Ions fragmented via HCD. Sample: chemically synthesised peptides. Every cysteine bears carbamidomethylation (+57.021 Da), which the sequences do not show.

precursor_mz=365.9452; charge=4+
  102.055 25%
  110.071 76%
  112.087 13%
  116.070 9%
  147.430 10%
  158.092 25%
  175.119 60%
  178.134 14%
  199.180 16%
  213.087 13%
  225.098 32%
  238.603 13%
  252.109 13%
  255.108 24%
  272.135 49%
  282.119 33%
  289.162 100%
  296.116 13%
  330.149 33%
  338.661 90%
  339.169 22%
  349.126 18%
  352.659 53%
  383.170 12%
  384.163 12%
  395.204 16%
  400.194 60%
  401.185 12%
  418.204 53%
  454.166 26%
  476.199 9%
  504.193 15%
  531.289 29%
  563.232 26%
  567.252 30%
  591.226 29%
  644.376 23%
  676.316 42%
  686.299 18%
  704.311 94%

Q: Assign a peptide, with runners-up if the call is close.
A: LSHNDHILIENR
Certainty: 0.99

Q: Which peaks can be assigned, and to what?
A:
* 175.12 = y1
* 289.16 = y2
* 418.20 = y3
* 531.29 = y4
* 644.38 = y5
* 567.25 = b5
* 704.31 = b6
* 352.66 = b6++
* 158.09 = y1-NH3
* 272.14 = y2-NH3
* 400.19 = y3-H2O
* 686.30 = b6-H2O
* 676.32 = a6
* 225.10 = internal SH
* 252.11 = internal HN
* 454.17 = internal SHND
* 504.19 = internal HNDH
* 102.06 = immonium E
* 110.07 = immonium H
* 112.09 = immonium R-NH3

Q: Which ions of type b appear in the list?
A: b5 and b6.